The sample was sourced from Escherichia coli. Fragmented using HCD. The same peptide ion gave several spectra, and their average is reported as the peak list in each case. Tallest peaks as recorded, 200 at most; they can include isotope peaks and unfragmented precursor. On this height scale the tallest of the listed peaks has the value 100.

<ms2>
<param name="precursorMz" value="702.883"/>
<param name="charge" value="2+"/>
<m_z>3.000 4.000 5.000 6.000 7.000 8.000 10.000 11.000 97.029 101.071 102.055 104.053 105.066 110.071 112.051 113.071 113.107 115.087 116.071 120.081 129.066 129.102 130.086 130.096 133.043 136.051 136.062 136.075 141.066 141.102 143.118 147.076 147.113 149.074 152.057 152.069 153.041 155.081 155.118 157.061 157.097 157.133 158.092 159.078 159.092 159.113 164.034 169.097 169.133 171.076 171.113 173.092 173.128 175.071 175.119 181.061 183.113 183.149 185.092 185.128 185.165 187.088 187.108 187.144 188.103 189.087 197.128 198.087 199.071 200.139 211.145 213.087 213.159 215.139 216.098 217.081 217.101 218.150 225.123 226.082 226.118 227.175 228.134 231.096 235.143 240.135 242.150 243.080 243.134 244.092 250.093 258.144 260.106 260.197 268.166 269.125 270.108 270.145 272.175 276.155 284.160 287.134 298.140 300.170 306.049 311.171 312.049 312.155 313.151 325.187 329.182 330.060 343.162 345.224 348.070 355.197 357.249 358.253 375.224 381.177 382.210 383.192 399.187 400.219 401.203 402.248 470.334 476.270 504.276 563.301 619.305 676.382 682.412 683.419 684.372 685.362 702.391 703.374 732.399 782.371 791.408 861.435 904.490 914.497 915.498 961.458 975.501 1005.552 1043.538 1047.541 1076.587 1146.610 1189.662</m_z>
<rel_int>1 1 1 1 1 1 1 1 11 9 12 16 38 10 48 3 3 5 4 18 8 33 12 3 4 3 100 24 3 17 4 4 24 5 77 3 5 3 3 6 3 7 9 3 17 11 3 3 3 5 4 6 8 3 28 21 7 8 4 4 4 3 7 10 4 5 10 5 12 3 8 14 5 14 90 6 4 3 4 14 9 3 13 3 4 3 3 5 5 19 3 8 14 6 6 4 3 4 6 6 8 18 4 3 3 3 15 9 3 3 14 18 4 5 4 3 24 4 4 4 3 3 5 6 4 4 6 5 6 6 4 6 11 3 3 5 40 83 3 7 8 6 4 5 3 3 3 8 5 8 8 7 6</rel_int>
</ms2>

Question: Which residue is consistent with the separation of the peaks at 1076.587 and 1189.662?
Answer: The gap comes to 113.075. The residue that fits is leucine or isoleucine (L/I), residue mass 113.084.

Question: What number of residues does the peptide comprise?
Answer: Residue count: 13.

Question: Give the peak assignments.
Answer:
  101.071 imm. Q
  102.055 imm. E
  129.102 y1-H2O
  130.086 y1-NH3
  147.113 y1
  188.103 a2
  198.087 b2-H2O
  199.071 b2-NH3
  216.098 b2
  217.101 b2 isotope
  258.144 y2-H2O
  276.155 y2
  311.171 b3-H2O
  312.155 b3-NH3
  329.182 b3
  375.224 y3
  382.210 b4-H2O
  383.192 b4-NH3
  400.219 b4
  476.270 y4
  563.301 y5
  676.382 y6
  791.408 y7
  904.490 y8
  1005.552 y9
  1076.587 y10
  1189.662 y11

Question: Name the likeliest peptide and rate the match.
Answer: SQLATLDLSTVEK
Certainty: confident, 99%